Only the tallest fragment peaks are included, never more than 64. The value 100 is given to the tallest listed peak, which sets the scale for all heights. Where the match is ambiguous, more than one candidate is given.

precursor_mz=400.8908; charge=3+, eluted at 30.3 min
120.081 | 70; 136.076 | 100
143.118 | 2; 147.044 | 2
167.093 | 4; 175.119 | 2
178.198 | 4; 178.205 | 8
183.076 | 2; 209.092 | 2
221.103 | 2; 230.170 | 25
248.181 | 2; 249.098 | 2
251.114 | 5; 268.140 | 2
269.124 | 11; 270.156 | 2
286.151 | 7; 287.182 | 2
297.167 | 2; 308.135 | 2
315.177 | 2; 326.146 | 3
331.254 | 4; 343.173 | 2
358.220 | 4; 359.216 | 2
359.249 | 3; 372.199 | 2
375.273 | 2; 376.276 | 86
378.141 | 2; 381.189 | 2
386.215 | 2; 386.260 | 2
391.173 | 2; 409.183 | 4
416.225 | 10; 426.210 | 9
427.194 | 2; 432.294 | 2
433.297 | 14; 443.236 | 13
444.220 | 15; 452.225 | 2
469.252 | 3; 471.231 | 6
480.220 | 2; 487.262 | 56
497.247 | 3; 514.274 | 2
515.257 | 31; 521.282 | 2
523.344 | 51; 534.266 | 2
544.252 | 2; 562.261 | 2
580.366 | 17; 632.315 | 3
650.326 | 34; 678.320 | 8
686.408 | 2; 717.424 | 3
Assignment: ERGTAYFK[TMT6plex]
Conf.: confident, 99%
PTMs: a TMT 6/10/11-plex tag on K8
Molecular formula: C52[13C]4H86N13[15N]O15
Calculated mass: 1199.6502 Da
Precursor mass error: +0.3 ppm
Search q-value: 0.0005
From protein: Peptidyl-prolyl cis-trans isomerase FKBP4 (Fkbp4, P30416)
Organism: Mus musculus
Order taken from the database: E1-R2
Peak labels: 120.081 immonium F, 136.076 immonium Y, 230.170 intact tag, 268.140 b2-H2O, 269.124 b2-NH3, 286.151 b2, 315.177 a3, 326.146 b3-NH3, 343.173 b3, 359.249 y1-NH3, 376.276 y1, 386.215 int RGTA, 416.225 a4, 426.210 b4-H2O, 427.194 b4-NH3, 444.220 b4, 487.262 a5, 497.247 b5-H2O, 515.257 b5, 523.344 y2, 650.326 a6, 678.320 b6, 686.408 y3

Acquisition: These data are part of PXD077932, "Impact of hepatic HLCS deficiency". Organism: Mus musculus. Protease for the digest: trypsin. Instrument: Orbitrap Fusion Lumos, HCD.